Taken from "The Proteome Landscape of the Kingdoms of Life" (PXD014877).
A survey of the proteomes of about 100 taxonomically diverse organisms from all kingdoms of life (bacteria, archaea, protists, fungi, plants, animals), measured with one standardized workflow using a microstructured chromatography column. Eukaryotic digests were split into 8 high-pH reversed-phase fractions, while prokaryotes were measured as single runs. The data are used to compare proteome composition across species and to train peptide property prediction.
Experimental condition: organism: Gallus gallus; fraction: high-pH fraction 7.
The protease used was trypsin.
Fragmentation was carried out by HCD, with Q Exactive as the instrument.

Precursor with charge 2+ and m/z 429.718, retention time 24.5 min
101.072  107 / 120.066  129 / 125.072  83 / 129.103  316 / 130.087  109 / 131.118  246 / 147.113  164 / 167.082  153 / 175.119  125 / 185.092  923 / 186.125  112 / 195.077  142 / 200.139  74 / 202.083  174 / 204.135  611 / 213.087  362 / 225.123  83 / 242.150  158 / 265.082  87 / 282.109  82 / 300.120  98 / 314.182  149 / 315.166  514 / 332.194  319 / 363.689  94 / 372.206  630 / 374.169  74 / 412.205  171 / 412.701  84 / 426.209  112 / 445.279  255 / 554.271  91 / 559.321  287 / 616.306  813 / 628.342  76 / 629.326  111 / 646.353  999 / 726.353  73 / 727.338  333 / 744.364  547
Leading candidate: DPSNLQGK
Confidence: firm
Alternative assignments: -
Theoretical neutral mass: 857.4243 Da | Bond coverage: 7 of 7 | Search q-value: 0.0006
Matched peaks: {"147.11": "y1 +K", "204.14": "y2 +G", "332.19": "y3 +Q", "445.28": "y4 +L", "559.32": "y5 +N", "646.35": "y6 +S", "372.21": "y7²⁺ +P", "213.09": "b2 +DP", "300.12": "b3 +S", "129.10": "y1-H2O", "130.09": "y1-NH3", "186.13": "y2-H2O", "314.18": "y3-H2O", "315.17": "y3-NH3", "628.34": "y6-H2O", "629.33": "y6-NH3", "363.69": "y7-NH3²⁺", "195.08": "b2-H2O", "282.11": "b3-H2O", "185.09": "a2", "202.08": "int(SN)", "242.15": "int(LQ)", "101.07": "Q immonium"}